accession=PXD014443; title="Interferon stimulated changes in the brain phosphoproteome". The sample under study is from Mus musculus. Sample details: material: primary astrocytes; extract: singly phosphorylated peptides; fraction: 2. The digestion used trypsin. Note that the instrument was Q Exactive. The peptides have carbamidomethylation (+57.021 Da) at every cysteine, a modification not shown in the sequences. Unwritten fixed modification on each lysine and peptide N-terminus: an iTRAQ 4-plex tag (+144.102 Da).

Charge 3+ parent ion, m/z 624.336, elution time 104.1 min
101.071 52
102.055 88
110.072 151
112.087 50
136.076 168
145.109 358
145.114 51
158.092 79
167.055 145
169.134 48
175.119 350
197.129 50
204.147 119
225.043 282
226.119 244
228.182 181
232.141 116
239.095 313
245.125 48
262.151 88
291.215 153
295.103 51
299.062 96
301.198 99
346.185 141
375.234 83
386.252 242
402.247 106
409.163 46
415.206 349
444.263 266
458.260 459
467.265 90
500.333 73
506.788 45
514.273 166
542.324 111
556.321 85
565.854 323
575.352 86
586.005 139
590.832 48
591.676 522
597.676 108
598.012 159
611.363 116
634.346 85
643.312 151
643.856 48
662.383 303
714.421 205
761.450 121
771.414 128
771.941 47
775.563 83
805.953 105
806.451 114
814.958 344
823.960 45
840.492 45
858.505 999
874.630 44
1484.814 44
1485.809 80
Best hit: SNS[+79.9663]VEKPVSSLLSR (secure, 99%)
Modified residues: phosphorylation on S3
Calculated monoisotopic mass: 1869.9805 Da
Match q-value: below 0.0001
Organism: Mus musculus
Order not fixed by the main ion series: S3-E5, S10-L11
Fragment ions:
858.505 → y8
591.676 → parent-H3PO4^3
458.260 → b6-H3PO4^2
145.109 → cleaved tag
175.119 → y1
415.206 → b3-H3PO4
565.854 → y9^2
662.383 → y6
714.421 → y12-H3PO4^2
514.273 → b4-H3PO4
643.312 → b5-H3PO4
346.185 → b2
761.450 → y7
204.147 → a1
232.141 → b1
402.247 → int EK
102.055 → Imm-E
262.151 → y2
575.352 → y5
556.321 → b8-H3PO4^2
375.234 → y3
158.092 → y1-NH3
197.129 → int PV
112.087 → Imm-R-NH3
245.125 → y2-NH3
169.134 → int PV-CO
840.492 → y8-H2O
506.788 → b7-H3PO4^2